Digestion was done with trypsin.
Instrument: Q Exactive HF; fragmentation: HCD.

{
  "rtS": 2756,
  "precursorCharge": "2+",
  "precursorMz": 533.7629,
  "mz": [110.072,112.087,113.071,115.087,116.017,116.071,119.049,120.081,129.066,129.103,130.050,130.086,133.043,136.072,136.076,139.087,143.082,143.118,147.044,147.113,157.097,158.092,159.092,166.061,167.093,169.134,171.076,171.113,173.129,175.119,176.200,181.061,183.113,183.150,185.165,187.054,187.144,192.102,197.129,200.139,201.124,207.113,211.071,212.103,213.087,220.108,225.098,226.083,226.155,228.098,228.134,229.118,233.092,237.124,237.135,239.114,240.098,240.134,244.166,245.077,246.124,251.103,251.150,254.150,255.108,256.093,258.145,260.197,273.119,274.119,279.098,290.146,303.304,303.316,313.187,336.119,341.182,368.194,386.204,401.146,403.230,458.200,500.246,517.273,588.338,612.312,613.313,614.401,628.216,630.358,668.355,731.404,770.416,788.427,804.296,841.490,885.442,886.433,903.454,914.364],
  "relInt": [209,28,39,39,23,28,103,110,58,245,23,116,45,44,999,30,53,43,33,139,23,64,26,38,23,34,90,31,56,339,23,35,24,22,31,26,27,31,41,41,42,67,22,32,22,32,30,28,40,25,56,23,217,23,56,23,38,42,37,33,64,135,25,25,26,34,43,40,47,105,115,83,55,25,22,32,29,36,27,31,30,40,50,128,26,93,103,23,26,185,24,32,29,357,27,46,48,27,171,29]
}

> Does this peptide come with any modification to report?
Yes - deamidation on N2.

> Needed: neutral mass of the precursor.
Take the m/z, subtract 1.00728, multiply what remains by 2, and you get 1065.511 Da.

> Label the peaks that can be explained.
| m/z | ion |
|---|---|
| 175.119 | y1 +R |
| 290.146 | y2 +D |
| 403.230 | y3 +L |
| 517.273 | y4 +N |
| 630.358 | y5 +L |
| 731.404 | y6 +T |
| 788.427 | y7 +G |
| 903.454 | y8 +N[+0.9840] |
| 279.098 | b2 +YN[+0.9840] |
| 336.119 | b3 +G |
| 158.092 | y1-17 |
| 273.119 | y2-17 |
| 386.204 | y3-17 |
| 500.246 | y4-17 |
| 770.416 | y7-18 |
| 885.442 | y8-18 |
| 886.433 | y8-17 |
| 251.103 | a2 |
| 200.139 | int(LN-28) |
| 201.124 | int(LD-28) |
| 228.134 | int(LN) |
| 229.118 | int(LD) |
| 112.087 | R-17 immonium |
| 136.076 | Y immonium |

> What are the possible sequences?
YN[+0.9840]GTLNLDR [0.99]

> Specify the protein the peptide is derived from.
Fatty acid synthase (Fasn, P19096), residues 1989 to 1997.

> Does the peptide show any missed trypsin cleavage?
None.

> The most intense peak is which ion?
m/z 136.076 is identified as Y immonium, representing the immonium ion of tyrosine.